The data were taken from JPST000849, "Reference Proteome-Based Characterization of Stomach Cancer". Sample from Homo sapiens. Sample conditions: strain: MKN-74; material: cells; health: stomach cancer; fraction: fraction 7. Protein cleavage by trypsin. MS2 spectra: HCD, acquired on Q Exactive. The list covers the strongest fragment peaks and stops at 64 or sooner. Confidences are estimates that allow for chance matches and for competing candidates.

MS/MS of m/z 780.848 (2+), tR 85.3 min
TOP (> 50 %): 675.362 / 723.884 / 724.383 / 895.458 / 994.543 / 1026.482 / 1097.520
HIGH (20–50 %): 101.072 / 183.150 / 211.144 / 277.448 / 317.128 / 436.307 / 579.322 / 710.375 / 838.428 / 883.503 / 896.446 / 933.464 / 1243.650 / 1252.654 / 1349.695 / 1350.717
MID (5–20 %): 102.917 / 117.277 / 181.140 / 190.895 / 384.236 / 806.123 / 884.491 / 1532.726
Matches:
  MGQM[Oxidation]AMGGAMGINNR[Label:13C(6)]: very high, 99%
PTMs: oxidation on M4 and a heavy SILAC label on R15 | Molecular formula: C53[13C]6H103N21O20S4 | Intensity explained: 37% | From protein: Non-POU domain-containing octamer-binding protein (NONO, Q15233) | Protein positions: 384-398 | Taxon: Homo sapiens | Observed mass: 1559.681 Da | Order not shown by the fragments: M1-Q3, G8-A9, G11-N14
Fragment annotation:
  101.072 Imm-Q
  181.140 y1
  317.128 b3
  579.322 y5
  710.375 y6
  838.428 y8
  895.458 y9
  1026.482 y10
  1097.520 y11